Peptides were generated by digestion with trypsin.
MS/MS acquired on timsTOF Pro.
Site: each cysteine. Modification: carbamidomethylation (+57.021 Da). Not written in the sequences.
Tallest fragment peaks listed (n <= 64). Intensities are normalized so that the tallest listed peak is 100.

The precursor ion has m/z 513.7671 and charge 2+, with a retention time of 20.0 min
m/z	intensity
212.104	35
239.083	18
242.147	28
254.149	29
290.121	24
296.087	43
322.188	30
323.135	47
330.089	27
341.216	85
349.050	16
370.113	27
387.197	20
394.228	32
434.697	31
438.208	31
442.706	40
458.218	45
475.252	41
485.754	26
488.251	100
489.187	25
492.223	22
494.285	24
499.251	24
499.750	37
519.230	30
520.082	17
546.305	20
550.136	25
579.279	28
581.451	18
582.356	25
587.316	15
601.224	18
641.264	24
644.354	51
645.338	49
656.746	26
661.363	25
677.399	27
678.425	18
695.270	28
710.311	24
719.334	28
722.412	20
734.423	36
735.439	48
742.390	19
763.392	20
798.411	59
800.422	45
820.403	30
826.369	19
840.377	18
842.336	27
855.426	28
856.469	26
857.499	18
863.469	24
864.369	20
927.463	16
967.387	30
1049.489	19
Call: VEGPGVM(ox)PPK (firm, 99%)
Modified residues: oxidation on M7
Formula: C45H75N11O14S
Monoisotopic mass: 1025.5216 Da
Precursor error: -1.9 ppm
Backbone bonds with an ion: 5 of 9
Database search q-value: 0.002
Observed mass: 1025.520 Da
Ions assigned:
| m/z | ion |
|---|---|
| 341.216 | y3 |
| 488.251 | y4 |
| 587.316 | y5 |
| 798.411 | y8 |
| 927.463 | y9 |